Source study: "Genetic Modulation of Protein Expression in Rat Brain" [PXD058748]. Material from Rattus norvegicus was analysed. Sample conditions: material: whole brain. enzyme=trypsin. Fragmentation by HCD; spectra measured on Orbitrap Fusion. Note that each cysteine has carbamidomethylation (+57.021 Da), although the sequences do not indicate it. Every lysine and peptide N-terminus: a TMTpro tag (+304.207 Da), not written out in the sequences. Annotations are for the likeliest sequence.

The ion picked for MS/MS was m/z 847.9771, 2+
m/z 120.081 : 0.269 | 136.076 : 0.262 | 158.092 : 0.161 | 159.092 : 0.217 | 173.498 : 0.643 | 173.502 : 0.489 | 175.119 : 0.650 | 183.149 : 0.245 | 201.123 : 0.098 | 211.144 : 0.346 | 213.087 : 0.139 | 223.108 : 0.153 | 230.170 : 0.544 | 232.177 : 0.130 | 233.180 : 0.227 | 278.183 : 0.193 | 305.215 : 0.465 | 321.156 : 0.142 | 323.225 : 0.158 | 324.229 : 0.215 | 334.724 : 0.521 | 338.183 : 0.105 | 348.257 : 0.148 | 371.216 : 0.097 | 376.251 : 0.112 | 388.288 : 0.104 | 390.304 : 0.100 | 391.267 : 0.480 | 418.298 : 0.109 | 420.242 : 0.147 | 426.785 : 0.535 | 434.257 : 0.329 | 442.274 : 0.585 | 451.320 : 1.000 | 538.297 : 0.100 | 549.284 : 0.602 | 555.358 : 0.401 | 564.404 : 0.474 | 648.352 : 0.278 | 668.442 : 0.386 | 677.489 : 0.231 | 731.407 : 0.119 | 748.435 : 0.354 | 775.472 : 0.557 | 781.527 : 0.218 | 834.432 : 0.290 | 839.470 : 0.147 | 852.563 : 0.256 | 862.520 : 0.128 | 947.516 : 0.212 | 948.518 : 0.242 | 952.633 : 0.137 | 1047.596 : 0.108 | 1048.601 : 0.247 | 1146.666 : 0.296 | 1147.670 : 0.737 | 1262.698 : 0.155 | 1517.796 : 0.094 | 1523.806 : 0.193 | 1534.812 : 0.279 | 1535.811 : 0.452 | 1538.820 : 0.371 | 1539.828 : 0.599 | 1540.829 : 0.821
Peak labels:
m/z 175.12: y1
m/z 338.18: y2
m/z 538.30: y4
m/z 748.44: y6
m/z 1047.60: y8
m/z 1146.67: y9
m/z 434.26: b1
m/z 549.28: b2
m/z 648.35: b3
m/z 834.43: b4
m/z 947.52: b5
m/z 158.09: y1-NH3
m/z 321.16: y2-NH3
m/z 731.41: y6-NH3
m/z 839.47: precursor-NH3++
m/z 324.23: int(LPL)
m/z 136.08: imm. Y
m/z 159.09: imm. W
m/z 305.22: tag ion
m/z 948.52: b5 isotope
First choice: EDVWLPLISYR (99%)
Modified residues: only the fixed ones
Elemental formula: C74[13C]7H124N16[15N]2O21
Bond coverage: 8 of 10
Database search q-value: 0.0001
Organism: Rattus norvegicus
Order not fixed by the main ion series: P6-L7, I8-S9
Further peaks fit a co-eluting peptide: HILLAVANDEELNQLLK (3+, m/z 847.83): y1 451.32, b2 555.36, y2 564.40, b3 668.44, y3 677.49, b4 781.53, b5 852.56